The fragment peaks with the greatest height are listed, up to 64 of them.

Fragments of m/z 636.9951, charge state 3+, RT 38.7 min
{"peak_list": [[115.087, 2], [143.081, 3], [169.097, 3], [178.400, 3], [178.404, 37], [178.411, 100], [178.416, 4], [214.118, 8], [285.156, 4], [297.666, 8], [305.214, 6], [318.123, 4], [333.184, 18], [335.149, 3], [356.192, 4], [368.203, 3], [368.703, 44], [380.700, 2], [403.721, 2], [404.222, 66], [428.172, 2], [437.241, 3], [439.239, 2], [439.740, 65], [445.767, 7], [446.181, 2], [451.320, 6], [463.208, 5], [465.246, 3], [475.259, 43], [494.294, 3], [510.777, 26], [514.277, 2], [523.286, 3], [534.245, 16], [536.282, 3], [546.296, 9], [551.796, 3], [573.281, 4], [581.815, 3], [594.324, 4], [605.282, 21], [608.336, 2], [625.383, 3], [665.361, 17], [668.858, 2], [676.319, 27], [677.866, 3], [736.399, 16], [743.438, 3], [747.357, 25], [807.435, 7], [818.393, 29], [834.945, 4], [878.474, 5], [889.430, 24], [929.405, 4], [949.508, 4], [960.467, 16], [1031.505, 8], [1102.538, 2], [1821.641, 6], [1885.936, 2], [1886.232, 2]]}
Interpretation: [TMTpro]-M[Oxidation]AAAAAAAAAAAAAAQC[Carbamidomethyl]R
Certainty: 0.99
Competing matches: none found
Modified residues: a TMTpro tag on the N-terminus, oxidation on M1 and carbamidomethylation on C17
Precursor mass error: +0.2 ppm
Explained intensity: 33%
Cleavages seen: 15 of 17
Species: Homo sapiens
Neutral mass: 1907.963 Da
Order taken from the database: M1-A2, C17-R18
Interpreted peaks:
  214.12 int AAA
  285.16 int AAAA
  305.21 cleaved tag
  318.12 y2-NH3
  335.15 y2
  446.18 y3-NH3
  463.21 y3
  523.29 b2
  534.25 y4
  594.32 b3
  605.28 y5
  665.36 b4
  676.32 y6
  736.40 b5
  743.44 b6-CH4SO
  747.36 y7
  807.44 b6
  818.39 y8
  878.47 b7
  889.43 y9
  949.51 b8
  960.47 y10
  1031.51 y11
  1102.54 y12

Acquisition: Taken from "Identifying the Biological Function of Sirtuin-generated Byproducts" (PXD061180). The sample under study is from Homo sapiens. The sample: strain: HCT116; material: cell lysate; extract: soluble fraction after 48-58 °C heat gradient; multiplexed treatments: water control, O-acetyl-ADP-ribose, ADP-ribose, nicotinamide, NAD, AMP (1 mM each). Proteolysis was carried out with trypsin. Data were collected with HCD fragmentation on Orbitrap Fusion Lumos.